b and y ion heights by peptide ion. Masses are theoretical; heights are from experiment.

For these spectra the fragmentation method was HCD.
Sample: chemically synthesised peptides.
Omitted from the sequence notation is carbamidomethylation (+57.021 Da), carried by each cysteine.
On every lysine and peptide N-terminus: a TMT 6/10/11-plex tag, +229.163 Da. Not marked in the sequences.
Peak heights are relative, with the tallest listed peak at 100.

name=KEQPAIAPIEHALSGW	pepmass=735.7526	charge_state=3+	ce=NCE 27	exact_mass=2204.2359
m/e|INTENSITY|Ion
1361.72|5|y13
1196.74|5|b7
1193.63|3|y11
1125.70|3|b6
1080.55|5|y10
1009.51|11|y9
929.05|3|b13 2+
872.51|16|b12 2+
844.53|3|b3
836.99|32|b11 2+
799.37|5|y7
768.46|100|b10 2+
703.94|24|b9 2+
681.36|3|y13 2+
670.33|11|y6
647.40|5|b8 2+
598.87|59|b7 2+
563.36|35|b6 2+
533.27|11|y5
506.81|22|b5 2+
462.23|11|y4
422.77|32|b3 2+
358.74|14|b2 2+
349.15|8|y3
262.12|5|y2
205.10|5|y1

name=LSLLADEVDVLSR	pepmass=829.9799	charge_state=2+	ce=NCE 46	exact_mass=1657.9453
m/e|INTENSITY|Ion
1316.71|3|y12
1229.67|1|y11
1185.66|9|b9
1116.59|3|y10
1070.63|1|b8
1003.51|4|y9
971.56|17|b7
932.47|3|y8
842.52|36|b6
817.44|23|y7
727.49|14|b5
688.40|11|y6
656.45|39|b4
589.33|7|y5
543.37|58|b3
474.30|100|y4
430.29|78|b2
375.24|14|y3
343.25|57|b1
262.15|18|y2
175.12|67|y1

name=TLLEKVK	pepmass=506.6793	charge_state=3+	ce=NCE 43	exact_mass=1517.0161
m/e|INTENSITY|Ion
1074.73|3|y5
1043.69|2|b5
961.64|7|y4
832.60|6|y3
686.43|35|b4
594.41|27|y6 2+
571.88|8|b6 2+
557.39|39|b3
537.87|29|y5 2+
522.35|29|b5 2+
481.33|16|y4 2+
475.34|52|y2
444.30|61|b2
416.80|28|y3 2+
376.28|100|y1
331.22|78|b1

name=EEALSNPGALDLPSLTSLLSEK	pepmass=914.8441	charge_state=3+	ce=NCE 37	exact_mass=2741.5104
m/e|INTENSITY|Ion
1531.88|2|y12
1439.76|15|b12
1416.85|3|y11
1326.67|26|b11
1303.77|49|y10
1211.65|6|b10
1206.71|6|y9
1119.68|4|y8
1098.56|15|b9
1027.53|7|b8
1006.60|22|y7
970.50|2|b7
905.55|27|y6
873.45|100|b6
818.52|15|y5
759.41|28|b5
705.43|45|y4
672.38|32|b4
652.39|2|y10 2+
592.35|66|y3
559.29|19|b3
505.32|22|y2
488.26|8|b2
376.28|41|y1
359.21|3|b1

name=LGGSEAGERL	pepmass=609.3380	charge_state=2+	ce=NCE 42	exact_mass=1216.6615
m/e|INTENSITY|Ion
930.47|42|b8
875.42|71|y9
818.40|8|y8
801.43|50|b7
761.38|5|y7
744.41|35|b6
673.37|100|b5
545.30|53|y5
544.33|39|b4
543.79|19|b9 2+
474.27|8|y4
457.30|17|b3
417.25|5|y3
400.28|18|b2
343.25|41|b1
288.20|41|y2
132.10|8|y1

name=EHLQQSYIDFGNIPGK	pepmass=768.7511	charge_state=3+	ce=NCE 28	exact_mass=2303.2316
m/e|INTENSITY|Ion
1343.68|2|b9
1228.65|3|b8
1115.57|3|b7
1076.59|3|y8
961.57|2|y7
952.50|2|b6
887.95|11|b13 2+
865.47|5|b5
831.41|20|b12 2+
814.50|6|y6
774.39|11|b11 2+
757.48|3|y5
745.88|6|b10 2+
737.41|6|b4
672.34|30|b9 2+
643.43|4|y4
614.83|7|b8 2+
609.36|4|b3
558.29|9|b7 2+
530.35|100|y3
496.27|3|b2
476.76|10|b6 2+
433.30|5|y2
433.24|6|b5 2+
376.28|5|y1
369.21|2|b4 2+
359.21|1|b1
265.68|10|y3 2+

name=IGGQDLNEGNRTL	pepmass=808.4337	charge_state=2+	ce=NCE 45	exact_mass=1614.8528
m/e|INTENSITY|Ion
1273.61|10|y12
1227.62|3|b10
1216.59|1|y11
1113.57|1|b9
1056.55|3|b8
1031.51|2|y9
927.51|13|b7
916.48|31|y8
813.47|11|b6
803.40|20|y7
700.38|100|b5
692.36|1|b11 2+
689.36|6|y6
585.36|19|b4
560.32|34|y5
503.29|4|y4
457.30|22|b3
400.28|24|b2
389.25|9|y3
343.25|39|b1
233.15|9|y2
132.10|4|y1

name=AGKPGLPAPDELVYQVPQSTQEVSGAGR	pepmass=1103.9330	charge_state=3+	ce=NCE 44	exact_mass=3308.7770
m/e|INTENSITY|Ion
1606.78|9|y15
1491.86|3|b11
1443.72|3|y14
1362.81|4|b10
1315.66|13|y13
1216.59|77|y12
1150.73|18|b8
1119.54|7|y11
1079.70|3|b7
991.48|21|y10
982.64|51|b6
974.49|3|y18 2+
904.45|12|y9
869.56|42|b5
852.51|6|b13 2+
812.54|4|b4
802.97|18|b12 2+
746.43|83|b11 2+
715.49|77|b3
681.91|88|b10 2+
675.34|12|y7
575.87|70|b8 2+
546.30|31|y6
540.35|15|b7 2+
491.83|100|b6 2+
447.23|22|y5
435.28|41|b5 2+
360.20|14|y4
358.25|25|b3 2+
303.18|5|y3
301.21|24|b1
232.14|8|y2
175.12|25|y1

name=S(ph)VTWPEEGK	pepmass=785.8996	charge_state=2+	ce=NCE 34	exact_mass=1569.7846
m/e|INTENSITY|Ion
1174.63|4|y8
1075.56|13|y7
974.51|16|y6
788.44|100|y5
783.36|2|b4
691.38|8|y4
597.28|1|b3
562.34|17|y3
496.24|1|b2
433.30|32|y2
397.17|19|b1
394.72|2|y5 2+
376.28|13|y1

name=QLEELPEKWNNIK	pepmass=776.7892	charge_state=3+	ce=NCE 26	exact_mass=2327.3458
m/e|INTENSITY|Ion
1068.58|14|b7
986.07|57|y12 2+
977.05|29|b12 2+
929.53|29|y11 2+
920.50|29|b11 2+
903.52|14|y5
865.01|29|y10 2+
863.48|14|b10 2+
842.48|43|b5
806.46|29|b9 2+
800.48|43|y9 2+
743.94|100|y8 2+
729.40|29|b4
717.45|14|y4
713.42|43|b8 2+
630.90|57|y6 2+
600.36|14|b3
471.31|14|b2
376.28|29|y1
358.23|43|b1

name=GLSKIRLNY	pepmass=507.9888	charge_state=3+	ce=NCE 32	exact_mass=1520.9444
m/e|INTENSITY|Ion
678.39|4|y5
670.94|8|b8 2+
618.39|11|y8 2+
613.92|4|b7 2+
561.85|11|y7 2+
557.38|8|b6 2+
518.33|4|y6 2+
479.33|51|b5 2+
422.79|100|b4 2+
400.28|15|b2
296.12|8|y2
287.19|5|b1
182.08|18|y1